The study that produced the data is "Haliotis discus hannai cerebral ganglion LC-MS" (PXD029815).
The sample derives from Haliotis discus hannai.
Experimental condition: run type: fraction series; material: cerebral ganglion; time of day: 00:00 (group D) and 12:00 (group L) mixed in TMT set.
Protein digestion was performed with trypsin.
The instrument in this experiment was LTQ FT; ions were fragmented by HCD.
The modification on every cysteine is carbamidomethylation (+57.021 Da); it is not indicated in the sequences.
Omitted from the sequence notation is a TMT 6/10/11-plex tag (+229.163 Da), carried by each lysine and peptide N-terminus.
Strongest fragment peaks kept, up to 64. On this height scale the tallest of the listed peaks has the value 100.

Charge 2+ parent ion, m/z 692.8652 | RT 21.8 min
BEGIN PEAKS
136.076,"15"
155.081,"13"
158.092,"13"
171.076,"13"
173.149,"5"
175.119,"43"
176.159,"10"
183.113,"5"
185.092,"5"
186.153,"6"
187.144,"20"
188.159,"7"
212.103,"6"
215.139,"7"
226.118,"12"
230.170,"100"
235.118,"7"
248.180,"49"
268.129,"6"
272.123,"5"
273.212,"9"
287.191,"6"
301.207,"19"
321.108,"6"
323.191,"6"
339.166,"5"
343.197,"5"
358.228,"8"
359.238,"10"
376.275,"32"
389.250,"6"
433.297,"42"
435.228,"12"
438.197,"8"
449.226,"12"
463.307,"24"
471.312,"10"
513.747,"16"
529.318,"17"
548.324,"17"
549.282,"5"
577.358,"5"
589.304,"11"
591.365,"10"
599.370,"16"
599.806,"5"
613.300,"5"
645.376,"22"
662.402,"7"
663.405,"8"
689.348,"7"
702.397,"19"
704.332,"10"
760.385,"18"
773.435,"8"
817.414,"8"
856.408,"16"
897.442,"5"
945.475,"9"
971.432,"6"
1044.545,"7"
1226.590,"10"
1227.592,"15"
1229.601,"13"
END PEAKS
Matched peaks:
  175.119 y1
  359.238 y3
  856.408 y7
  971.432 y8
  301.207 b1
  529.318 b3
  689.348 b4
  760.385 b5
  897.442 b6
  449.226 b6++
  513.747 b7++
  158.092 y1-NH3
  273.212 a1
  230.170 cleaved tag
Assignment: AIDCAHELAR
Estimated confidence: confident, 99%
Not ruled out: none
Modified residues: only the fixed ones; Matched intensity: 34%; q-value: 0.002; Precursor neutral mass: 1383.716 Da; Stretches of unproven order: L8-A9